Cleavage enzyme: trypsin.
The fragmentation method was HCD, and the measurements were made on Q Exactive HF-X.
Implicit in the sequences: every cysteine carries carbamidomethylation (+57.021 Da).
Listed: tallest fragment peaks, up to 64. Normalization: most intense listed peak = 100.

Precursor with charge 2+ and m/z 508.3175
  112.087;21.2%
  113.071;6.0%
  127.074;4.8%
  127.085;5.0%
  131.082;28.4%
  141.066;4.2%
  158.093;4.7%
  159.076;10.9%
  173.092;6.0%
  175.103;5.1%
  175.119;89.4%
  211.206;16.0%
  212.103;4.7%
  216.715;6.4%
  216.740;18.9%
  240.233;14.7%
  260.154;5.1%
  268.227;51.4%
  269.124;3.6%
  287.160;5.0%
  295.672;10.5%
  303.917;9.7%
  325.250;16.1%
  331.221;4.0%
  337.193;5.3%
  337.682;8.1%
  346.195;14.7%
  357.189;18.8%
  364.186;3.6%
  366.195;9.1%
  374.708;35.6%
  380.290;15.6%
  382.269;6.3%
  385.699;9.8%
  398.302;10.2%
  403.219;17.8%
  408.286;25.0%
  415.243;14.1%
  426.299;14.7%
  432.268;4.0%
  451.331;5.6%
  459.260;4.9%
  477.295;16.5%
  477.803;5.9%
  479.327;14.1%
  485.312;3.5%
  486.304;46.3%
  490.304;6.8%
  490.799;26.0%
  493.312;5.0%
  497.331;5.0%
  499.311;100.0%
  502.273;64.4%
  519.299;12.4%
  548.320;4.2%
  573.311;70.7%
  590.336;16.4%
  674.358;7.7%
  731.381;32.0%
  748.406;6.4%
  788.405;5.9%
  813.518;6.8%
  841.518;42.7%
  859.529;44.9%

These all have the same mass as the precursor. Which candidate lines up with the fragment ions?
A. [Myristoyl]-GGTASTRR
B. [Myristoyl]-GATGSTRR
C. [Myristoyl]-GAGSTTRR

Best fit: A
Matches (b and y ions) = 15 for A, 10 for B and 7 for C.

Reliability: 90%
Fragment assignments: 112.087 -> immonium R-NH3, 131.082 -> int. GT-CO, 141.066 -> int. GT-H2O, 158.093 -> y1-NH3, 159.076 -> int. GT, 173.092 -> int. TA, 175.119 -> y1, 240.233 -> a1, 260.154 -> y4^2, 268.227 -> b1, 287.160 -> y5-NH3^2, 295.672 -> y5^2, 325.250 -> b2, 331.221 -> y2, 337.193 -> y6-H2O^2, 337.682 -> y6-NH3^2, 346.195 -> y6^2, 366.195 -> y7-NH3^2, 374.708 -> y7^2, 398.302 -> a3, 408.286 -> b3-H2O, 415.243 -> y3-NH3, 426.299 -> b3, 432.268 -> y3, 479.327 -> b4-H2O, 497.331 -> b4, 499.311 -> prec-H2O^2, 502.273 -> y4-NH3, 519.299 -> y4, 573.311 -> y5-NH3, 590.336 -> y5, 674.358 -> y6-NH3, 731.381 -> y7-NH3, 748.406 -> y7, 813.518 -> a7, 841.518 -> b7